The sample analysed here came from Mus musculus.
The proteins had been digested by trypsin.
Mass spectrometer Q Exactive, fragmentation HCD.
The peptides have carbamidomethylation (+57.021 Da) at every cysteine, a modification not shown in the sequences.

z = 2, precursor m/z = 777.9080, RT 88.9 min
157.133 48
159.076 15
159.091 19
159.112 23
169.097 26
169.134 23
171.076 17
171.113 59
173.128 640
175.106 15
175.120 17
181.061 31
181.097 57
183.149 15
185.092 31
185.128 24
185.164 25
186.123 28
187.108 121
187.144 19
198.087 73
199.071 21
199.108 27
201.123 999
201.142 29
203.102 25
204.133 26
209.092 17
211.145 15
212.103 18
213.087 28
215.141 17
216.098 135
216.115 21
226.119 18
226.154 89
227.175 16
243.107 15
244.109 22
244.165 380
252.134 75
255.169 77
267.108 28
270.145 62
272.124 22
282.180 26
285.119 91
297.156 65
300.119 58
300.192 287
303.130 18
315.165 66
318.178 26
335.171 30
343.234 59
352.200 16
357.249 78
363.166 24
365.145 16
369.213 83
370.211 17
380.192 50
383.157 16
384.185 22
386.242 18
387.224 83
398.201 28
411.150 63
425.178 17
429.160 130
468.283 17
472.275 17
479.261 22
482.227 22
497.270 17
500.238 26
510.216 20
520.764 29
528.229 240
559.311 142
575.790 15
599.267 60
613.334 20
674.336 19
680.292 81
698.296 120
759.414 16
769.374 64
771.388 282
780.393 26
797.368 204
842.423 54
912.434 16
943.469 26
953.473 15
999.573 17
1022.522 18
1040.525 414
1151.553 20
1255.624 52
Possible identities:
#1 SLVSQPTAPN[Deamidated]SEVPK: near certain
Modified residues: deamidation on N10
Calculated mass: 1553.7937 Da
Precursor mass error: +5.0 ppm
Matched intensity: 73%
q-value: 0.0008
From protein: FERM, ARHGEF and pleckstrin domain-containing protein 1 (Farp1, F8VPU2)
Position in protein: 373-387
Taxon: Mus musculus
Order taken from the database: S1-L2, P14-K15
Labelled peaks:
| m/z | ion |
|---|---|
| 201.123 | b2 |
| 173.128 | a2 |
| 1040.525 | y10 |
| 244.165 | y2 |
| 300.192 | b3 |
| 771.388 | y7 |
| 528.229 | int. PN[Deamidated]SEV |
| 559.311 | y5 |
| 216.098 | int. SQ |
| 429.160 | int. PN[Deamidated]SE |
| 187.108 | int. VS |
| 226.154 | y2-18 |
| 369.213 | b4-18 |
| 387.224 | b4 |
| 252.134 | int. PTA-18 |
| 198.087 | int. SQ-18 |
| 315.165 | int. VSQ |
| 297.156 | int. VSQ-18 |
| 270.145 | int. PTA |
| 343.234 | y3 |
| 171.113 | int. PT-28 |
| 300.119 | int. PN[Deamidated]S |
| 181.097 | int. PT-18 |
| 842.423 | y8 |
| 1255.624 | y12 |
| 185.092 | int. PN[Deamidated]-28 |
| 520.764 | y10^2 |
| 398.201 | int. QPTA |
| 213.087 | int. PN[Deamidated] |
| 199.108 | int. PT |
| 169.097 | int. AP |
| 282.180 | b3-18 |
| 943.469 | y9 |
| 159.112 | int. VS-28 |
| 482.227 | int. PTAPN[Deamidated] |
| 1151.553 | y11-17 |
| 674.336 | y6 |
| 226.119 | int. QP |
| 1022.522 | y10-18 |
| 472.275 | y4 |
| 497.270 | b5-18 |
| 575.790 | y11-18^2 |